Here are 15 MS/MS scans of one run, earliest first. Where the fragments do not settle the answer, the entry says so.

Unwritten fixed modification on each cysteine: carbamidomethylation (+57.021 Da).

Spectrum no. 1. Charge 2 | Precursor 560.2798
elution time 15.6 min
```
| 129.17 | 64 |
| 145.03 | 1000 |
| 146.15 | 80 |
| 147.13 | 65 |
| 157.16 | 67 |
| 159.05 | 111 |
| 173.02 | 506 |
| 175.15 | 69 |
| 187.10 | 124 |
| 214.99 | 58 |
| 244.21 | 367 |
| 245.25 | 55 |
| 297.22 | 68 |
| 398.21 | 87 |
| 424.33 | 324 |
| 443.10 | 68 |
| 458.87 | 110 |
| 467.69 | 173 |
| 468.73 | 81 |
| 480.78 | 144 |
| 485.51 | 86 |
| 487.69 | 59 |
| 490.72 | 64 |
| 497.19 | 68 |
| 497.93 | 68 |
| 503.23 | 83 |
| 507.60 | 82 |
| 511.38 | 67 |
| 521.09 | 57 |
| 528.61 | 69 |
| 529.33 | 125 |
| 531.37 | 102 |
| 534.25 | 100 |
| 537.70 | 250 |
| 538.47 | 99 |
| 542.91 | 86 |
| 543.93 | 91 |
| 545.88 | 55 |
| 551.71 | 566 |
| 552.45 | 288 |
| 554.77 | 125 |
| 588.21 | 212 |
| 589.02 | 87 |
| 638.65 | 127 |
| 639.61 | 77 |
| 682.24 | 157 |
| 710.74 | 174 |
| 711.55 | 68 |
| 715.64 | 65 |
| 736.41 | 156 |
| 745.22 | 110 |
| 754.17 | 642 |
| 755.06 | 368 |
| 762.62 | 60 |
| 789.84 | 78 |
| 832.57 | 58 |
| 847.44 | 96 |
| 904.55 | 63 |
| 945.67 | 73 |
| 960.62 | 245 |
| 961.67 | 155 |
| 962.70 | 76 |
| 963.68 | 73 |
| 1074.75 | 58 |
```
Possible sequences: none found

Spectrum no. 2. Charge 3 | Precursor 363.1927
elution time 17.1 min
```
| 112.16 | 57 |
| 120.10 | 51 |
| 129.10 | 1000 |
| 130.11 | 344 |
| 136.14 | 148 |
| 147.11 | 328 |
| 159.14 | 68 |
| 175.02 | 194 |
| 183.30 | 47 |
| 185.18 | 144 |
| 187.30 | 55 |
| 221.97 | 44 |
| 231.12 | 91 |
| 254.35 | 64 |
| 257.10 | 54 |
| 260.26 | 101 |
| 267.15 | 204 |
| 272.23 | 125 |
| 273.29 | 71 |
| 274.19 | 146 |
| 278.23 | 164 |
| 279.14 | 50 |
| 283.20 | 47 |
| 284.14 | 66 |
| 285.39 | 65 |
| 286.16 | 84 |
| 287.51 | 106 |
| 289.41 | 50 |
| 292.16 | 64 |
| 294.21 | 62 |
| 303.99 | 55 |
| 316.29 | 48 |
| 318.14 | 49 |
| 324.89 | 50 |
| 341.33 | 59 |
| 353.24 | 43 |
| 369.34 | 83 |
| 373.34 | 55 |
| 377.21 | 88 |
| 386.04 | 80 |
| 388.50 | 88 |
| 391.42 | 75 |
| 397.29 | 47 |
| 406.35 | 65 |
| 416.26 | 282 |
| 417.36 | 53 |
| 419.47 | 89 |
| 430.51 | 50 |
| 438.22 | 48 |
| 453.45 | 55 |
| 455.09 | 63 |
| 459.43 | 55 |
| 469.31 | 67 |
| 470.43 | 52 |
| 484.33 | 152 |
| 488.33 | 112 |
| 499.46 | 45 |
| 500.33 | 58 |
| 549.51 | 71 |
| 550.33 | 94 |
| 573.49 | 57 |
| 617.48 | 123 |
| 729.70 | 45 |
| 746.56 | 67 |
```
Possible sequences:
  DAALAEEAGLK, 40%
Interpreted peaks:
129.10,y1-H2O
147.11,y1
260.26,y2
286.16,b6(2+)
353.24,b4-H2O
377.21,b8-H2O(2+)
388.50,y4

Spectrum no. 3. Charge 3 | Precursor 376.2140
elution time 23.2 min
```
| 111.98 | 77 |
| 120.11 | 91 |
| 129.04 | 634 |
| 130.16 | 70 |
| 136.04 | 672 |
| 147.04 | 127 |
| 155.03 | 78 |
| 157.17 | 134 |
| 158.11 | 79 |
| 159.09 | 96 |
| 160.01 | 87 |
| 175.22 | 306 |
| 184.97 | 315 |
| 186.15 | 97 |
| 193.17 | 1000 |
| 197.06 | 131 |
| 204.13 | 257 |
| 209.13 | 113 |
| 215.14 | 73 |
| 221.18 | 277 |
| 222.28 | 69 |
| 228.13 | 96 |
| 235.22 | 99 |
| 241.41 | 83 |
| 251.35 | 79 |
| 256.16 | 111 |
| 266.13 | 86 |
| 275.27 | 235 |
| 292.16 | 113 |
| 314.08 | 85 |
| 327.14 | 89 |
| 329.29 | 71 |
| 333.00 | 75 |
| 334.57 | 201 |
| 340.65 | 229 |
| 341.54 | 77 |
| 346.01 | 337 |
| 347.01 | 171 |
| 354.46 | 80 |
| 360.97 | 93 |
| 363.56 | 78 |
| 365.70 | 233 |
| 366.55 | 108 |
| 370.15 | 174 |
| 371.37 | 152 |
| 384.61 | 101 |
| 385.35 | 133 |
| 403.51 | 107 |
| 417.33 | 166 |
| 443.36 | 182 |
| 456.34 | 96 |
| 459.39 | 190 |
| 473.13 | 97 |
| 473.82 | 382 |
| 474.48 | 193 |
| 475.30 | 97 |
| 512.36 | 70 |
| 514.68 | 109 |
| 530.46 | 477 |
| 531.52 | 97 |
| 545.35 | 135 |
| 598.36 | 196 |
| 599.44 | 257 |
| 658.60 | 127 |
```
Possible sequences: unassigned

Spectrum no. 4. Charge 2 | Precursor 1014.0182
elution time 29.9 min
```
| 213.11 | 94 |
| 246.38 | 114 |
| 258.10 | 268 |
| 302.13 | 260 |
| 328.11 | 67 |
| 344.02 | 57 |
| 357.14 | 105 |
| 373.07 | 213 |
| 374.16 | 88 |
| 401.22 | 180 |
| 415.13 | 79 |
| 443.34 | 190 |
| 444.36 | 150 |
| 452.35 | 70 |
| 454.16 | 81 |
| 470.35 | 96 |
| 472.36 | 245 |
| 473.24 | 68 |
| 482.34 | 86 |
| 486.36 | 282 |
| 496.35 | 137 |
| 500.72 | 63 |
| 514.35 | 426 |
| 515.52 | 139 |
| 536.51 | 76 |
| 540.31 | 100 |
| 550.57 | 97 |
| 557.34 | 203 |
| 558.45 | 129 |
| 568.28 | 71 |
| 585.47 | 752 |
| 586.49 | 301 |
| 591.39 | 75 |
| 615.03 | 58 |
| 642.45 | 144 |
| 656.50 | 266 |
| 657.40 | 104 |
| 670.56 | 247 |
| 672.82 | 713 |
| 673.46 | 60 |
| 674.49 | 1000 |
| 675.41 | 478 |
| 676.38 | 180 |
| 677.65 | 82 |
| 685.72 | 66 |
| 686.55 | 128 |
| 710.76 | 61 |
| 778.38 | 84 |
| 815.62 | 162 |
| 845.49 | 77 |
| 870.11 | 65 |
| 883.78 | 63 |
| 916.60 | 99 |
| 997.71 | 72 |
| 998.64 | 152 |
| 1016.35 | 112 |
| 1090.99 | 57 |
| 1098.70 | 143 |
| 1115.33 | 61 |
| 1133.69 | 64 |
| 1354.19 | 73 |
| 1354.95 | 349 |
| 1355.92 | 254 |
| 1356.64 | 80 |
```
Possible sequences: no reliable match

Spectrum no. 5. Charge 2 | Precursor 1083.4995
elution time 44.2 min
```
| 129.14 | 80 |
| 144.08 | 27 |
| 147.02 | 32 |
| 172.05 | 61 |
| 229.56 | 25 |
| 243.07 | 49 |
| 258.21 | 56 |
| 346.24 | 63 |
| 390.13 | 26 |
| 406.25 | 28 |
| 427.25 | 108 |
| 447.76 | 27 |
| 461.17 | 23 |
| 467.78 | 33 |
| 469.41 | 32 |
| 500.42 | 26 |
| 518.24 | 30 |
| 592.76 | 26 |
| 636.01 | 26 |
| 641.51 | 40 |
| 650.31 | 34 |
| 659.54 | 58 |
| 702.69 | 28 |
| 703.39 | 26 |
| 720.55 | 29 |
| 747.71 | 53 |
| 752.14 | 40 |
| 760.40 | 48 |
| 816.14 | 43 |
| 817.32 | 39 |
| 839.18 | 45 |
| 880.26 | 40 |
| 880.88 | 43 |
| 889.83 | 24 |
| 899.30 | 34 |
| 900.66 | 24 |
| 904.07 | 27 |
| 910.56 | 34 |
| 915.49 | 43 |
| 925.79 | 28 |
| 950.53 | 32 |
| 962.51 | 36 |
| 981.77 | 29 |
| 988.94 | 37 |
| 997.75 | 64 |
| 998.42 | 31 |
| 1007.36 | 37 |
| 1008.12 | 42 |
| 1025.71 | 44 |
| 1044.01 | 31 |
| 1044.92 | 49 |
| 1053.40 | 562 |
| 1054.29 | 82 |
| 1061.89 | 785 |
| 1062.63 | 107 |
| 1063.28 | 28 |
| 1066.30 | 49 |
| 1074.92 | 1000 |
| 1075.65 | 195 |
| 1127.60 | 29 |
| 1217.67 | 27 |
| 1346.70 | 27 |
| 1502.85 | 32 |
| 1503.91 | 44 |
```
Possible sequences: not identified

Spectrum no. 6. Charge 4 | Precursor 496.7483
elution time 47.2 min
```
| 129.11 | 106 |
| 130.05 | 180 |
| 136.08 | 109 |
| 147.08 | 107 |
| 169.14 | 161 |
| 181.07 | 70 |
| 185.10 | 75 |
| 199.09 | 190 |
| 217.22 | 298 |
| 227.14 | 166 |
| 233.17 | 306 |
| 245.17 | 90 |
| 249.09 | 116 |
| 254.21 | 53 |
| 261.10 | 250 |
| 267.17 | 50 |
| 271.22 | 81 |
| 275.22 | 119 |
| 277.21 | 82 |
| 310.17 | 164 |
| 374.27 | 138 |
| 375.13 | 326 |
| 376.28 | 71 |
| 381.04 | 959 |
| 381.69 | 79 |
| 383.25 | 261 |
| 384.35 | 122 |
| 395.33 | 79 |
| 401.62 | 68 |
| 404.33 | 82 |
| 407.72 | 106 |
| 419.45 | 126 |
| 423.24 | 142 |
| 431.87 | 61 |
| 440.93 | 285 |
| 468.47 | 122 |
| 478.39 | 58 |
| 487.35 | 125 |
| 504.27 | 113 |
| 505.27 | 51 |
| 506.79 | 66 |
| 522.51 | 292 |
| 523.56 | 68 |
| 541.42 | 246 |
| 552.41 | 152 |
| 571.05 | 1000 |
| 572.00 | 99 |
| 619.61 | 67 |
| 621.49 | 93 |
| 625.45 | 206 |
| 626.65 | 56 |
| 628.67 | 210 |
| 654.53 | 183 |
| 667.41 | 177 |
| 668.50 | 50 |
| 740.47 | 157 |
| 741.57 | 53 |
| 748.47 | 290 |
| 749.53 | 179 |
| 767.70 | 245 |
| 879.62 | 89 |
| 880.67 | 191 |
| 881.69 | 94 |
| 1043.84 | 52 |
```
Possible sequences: unidentified

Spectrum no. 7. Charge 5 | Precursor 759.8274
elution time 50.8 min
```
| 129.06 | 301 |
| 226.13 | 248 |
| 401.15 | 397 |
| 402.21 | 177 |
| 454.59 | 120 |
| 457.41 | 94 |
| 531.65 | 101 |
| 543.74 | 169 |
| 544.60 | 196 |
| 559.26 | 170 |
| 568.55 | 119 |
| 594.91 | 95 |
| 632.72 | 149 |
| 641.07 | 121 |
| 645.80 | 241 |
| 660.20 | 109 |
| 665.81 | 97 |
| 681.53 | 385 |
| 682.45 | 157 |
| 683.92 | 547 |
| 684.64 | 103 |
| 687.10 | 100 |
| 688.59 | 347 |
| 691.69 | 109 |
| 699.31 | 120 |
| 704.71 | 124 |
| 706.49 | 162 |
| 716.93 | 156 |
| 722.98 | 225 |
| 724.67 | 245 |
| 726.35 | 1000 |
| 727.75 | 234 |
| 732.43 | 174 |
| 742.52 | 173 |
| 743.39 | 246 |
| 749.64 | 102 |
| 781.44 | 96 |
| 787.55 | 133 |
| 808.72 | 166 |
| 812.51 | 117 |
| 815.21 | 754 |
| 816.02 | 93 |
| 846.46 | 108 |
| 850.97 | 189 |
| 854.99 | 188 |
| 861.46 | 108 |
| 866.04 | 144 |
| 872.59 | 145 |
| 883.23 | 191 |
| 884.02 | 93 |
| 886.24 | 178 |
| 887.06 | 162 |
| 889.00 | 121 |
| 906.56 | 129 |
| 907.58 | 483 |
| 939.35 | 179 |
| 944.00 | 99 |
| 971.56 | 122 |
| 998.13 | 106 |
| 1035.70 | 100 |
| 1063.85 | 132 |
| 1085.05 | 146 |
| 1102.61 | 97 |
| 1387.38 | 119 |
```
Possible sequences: not identified

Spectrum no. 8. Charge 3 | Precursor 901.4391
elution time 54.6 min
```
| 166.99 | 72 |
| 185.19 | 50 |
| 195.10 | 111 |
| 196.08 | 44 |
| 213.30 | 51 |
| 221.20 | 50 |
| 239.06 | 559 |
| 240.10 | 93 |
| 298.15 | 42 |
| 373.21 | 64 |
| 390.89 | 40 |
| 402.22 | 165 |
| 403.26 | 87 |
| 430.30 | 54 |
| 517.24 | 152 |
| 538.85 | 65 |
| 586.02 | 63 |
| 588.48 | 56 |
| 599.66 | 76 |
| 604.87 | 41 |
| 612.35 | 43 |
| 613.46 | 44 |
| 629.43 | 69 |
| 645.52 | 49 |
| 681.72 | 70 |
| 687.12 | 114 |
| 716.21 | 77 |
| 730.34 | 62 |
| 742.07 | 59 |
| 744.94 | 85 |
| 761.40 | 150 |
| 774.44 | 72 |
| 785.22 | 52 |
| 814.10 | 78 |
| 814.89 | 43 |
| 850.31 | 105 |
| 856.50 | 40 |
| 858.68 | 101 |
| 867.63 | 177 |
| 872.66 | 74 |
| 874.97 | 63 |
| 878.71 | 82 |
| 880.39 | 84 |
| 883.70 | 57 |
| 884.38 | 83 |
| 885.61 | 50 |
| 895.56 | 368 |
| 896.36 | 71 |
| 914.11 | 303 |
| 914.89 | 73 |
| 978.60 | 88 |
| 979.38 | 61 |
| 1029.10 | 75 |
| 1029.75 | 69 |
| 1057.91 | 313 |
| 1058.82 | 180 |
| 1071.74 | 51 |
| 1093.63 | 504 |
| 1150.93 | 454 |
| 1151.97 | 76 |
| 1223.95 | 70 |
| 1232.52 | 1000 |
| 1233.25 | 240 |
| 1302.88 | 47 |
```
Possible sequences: no reliable match

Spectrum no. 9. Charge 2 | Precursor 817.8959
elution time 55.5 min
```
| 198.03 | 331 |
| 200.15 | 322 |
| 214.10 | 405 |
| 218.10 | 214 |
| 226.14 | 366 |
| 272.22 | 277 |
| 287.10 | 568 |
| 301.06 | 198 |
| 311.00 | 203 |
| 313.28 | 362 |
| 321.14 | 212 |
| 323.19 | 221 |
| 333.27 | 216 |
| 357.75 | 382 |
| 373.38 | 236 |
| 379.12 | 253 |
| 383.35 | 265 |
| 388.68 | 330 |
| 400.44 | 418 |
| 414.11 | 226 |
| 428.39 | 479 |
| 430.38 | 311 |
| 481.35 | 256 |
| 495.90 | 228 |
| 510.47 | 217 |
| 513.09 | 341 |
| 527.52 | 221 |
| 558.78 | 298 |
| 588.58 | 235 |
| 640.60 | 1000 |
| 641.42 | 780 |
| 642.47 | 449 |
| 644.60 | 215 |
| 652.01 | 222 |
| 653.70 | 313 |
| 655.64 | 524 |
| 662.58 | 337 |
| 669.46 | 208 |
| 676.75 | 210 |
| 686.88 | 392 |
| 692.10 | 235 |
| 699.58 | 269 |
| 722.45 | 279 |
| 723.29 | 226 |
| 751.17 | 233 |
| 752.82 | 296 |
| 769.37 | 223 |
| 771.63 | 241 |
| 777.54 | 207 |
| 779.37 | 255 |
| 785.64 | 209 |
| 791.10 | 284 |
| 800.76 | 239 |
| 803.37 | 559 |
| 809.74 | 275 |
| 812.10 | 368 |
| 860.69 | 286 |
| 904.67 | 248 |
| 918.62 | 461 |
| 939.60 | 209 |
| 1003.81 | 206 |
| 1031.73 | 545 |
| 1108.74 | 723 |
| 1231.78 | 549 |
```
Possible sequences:
  GCSVSIIDTNADNIR, 75%
Interpreted peaks:
200.15,b2-H2O
218.10,b2
287.10,b3-H2O
588.58,y5
699.58,b7-H2O
803.37,y7
918.62,y8
1031.73,y9
1231.78,y11

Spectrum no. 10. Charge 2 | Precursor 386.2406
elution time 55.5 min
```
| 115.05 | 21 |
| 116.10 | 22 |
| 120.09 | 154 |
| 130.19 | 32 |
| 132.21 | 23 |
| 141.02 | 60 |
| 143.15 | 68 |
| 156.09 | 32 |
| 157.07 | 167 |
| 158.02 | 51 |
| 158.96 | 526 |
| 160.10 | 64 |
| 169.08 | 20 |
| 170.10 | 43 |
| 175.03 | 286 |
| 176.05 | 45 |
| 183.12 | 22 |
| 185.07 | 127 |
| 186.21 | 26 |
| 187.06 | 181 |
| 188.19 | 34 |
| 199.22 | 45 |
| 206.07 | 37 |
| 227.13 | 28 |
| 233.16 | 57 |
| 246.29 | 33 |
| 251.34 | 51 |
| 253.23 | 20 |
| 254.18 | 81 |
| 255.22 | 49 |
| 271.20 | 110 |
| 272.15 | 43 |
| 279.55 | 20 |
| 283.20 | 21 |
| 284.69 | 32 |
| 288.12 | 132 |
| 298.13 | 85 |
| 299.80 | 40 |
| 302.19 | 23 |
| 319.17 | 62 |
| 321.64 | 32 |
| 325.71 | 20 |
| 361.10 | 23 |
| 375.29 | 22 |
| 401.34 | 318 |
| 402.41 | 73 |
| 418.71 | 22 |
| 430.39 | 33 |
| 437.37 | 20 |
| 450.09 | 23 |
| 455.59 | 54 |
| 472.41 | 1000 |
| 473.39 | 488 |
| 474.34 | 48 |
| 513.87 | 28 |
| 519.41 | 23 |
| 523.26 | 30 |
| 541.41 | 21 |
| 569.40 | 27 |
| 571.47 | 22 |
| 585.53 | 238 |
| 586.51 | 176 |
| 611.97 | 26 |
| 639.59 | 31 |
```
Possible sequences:
  DAIAILR, 85%
Monoisotopic mass: 770.4650 Da; Explained intensity: 53%; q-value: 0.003; Protein: Chemotaxis protein (BK022_06530, A0A1S1P9M2); Protein positions: 36-42
Interpreted peaks:
157.07,y1-H2O
158.96,a2
169.08,b2-H2O
175.03,y1
187.06,b2
271.20,y2-NH3
288.12,y2
401.34,y3
402.41,y3 isotope
472.41,y4
585.53,y5

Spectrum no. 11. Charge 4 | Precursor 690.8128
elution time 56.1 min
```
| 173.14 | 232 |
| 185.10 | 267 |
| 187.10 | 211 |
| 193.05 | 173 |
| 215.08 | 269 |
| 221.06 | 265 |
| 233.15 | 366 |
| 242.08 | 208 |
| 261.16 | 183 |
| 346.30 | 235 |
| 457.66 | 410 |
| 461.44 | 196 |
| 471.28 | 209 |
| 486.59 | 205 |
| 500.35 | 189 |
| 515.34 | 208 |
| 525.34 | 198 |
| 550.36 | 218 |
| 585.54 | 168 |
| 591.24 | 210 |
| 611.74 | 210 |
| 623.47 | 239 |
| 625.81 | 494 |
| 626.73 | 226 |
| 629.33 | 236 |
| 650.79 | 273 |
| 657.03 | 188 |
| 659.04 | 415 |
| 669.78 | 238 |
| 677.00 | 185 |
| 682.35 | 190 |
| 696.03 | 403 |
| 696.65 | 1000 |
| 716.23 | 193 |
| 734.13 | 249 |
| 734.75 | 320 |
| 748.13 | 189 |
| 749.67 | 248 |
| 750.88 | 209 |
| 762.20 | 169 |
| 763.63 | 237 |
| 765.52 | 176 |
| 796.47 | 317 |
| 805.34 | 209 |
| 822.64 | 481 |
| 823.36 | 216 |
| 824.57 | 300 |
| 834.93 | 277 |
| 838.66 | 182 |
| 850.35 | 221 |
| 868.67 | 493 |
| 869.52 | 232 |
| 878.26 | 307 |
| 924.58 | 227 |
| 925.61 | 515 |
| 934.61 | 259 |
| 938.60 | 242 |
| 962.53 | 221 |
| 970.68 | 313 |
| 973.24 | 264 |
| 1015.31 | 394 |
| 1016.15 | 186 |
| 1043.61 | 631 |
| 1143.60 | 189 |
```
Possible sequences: no confident match

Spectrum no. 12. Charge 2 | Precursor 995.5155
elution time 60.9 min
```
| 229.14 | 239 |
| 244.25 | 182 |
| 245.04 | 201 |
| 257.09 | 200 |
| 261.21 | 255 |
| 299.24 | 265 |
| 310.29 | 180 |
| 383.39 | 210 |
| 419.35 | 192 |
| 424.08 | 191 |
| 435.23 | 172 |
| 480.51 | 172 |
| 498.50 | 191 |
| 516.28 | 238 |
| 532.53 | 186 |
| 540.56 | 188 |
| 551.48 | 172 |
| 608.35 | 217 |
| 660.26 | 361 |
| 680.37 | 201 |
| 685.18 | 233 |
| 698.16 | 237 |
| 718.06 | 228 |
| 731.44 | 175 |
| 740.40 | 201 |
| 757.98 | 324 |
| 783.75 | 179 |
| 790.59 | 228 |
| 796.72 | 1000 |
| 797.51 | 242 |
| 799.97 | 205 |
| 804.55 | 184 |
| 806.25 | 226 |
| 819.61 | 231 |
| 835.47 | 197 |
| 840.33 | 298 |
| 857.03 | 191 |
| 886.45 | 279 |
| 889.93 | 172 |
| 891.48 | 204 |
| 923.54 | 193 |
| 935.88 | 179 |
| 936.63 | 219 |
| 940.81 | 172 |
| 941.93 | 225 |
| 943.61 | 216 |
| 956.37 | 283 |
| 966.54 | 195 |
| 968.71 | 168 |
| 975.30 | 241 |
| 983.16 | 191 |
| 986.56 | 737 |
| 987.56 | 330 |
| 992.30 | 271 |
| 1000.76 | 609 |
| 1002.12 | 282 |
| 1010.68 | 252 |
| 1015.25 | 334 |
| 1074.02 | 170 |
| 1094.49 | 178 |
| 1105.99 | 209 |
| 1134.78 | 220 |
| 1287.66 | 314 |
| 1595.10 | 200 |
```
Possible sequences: no confident match

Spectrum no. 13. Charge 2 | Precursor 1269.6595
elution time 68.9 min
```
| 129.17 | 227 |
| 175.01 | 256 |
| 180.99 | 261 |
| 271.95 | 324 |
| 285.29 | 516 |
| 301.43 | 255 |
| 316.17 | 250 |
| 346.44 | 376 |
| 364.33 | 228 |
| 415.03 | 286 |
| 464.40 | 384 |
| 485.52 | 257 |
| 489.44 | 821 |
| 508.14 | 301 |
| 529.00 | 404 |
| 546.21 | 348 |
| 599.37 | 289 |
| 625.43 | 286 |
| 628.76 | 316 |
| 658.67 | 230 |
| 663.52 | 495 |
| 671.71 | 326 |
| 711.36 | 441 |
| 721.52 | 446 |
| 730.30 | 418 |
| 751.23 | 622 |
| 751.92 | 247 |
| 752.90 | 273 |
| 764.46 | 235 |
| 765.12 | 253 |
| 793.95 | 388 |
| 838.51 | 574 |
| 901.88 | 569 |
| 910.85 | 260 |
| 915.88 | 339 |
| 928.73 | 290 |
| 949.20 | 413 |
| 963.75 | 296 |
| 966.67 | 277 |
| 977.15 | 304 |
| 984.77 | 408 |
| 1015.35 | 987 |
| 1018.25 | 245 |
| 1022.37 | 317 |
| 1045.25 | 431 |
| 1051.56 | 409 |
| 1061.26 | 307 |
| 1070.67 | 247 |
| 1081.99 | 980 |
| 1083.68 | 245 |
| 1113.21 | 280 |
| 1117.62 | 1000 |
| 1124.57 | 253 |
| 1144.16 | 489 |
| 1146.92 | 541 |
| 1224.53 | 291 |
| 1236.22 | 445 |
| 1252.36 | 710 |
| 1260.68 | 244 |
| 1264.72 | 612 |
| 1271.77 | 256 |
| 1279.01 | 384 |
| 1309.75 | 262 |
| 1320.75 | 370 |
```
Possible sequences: unassigned

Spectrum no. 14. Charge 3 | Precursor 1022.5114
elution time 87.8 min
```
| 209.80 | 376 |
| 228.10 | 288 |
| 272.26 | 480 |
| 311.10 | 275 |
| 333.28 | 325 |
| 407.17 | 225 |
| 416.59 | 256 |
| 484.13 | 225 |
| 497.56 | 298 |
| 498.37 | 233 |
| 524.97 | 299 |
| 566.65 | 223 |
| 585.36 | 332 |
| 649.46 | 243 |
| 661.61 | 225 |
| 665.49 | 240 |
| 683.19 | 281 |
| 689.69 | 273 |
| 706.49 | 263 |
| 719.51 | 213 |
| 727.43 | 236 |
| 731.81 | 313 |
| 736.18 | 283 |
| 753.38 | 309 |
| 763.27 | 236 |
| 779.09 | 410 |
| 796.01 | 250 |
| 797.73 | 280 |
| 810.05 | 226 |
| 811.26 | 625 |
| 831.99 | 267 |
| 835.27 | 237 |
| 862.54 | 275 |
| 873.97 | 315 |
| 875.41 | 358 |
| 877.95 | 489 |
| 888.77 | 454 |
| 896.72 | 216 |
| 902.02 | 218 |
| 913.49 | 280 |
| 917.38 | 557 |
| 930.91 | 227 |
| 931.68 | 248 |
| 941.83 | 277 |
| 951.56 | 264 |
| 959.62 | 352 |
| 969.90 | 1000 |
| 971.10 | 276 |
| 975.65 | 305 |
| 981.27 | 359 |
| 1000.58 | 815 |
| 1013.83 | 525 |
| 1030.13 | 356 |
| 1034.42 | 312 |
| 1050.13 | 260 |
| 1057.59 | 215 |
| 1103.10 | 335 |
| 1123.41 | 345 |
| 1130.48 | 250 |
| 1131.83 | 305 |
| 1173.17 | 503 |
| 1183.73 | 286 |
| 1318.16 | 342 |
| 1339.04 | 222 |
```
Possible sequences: unknown

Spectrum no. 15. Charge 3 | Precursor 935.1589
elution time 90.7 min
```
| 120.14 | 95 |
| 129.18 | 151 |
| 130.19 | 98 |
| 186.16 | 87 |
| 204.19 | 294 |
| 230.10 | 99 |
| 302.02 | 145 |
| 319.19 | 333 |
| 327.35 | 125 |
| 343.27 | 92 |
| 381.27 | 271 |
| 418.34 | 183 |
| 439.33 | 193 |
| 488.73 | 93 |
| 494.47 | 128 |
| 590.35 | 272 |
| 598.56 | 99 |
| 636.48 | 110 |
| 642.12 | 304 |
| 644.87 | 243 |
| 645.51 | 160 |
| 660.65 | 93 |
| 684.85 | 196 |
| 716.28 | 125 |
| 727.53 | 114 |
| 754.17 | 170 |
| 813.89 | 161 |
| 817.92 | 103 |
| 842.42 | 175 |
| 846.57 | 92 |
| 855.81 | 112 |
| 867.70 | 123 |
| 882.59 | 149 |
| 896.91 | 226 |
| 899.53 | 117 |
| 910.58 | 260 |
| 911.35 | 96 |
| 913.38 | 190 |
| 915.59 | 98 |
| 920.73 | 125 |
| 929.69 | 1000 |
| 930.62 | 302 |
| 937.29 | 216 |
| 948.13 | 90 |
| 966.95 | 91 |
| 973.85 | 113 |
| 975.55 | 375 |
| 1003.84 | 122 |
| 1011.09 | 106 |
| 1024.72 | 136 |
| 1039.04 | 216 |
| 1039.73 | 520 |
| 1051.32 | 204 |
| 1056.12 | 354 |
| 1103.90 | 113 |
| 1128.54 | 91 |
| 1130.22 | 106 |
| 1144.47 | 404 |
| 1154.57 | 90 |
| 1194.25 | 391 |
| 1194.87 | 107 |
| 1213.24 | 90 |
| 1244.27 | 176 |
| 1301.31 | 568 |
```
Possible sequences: unidentified

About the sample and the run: The sample derives from Methylorubrum extorquens PA1. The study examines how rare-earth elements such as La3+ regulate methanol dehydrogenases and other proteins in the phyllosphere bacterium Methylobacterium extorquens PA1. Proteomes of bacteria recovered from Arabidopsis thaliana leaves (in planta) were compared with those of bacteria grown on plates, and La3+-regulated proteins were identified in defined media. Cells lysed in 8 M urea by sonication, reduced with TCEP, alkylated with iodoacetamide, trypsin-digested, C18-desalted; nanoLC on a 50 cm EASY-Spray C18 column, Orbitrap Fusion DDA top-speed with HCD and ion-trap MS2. The sample: strain: PA1; material: bacterial cells. For digestion, trypsin was used. Measured on Orbitrap Fusion (HCD). Fragments were measured at unit resolution, so match them within 0.5 m/z.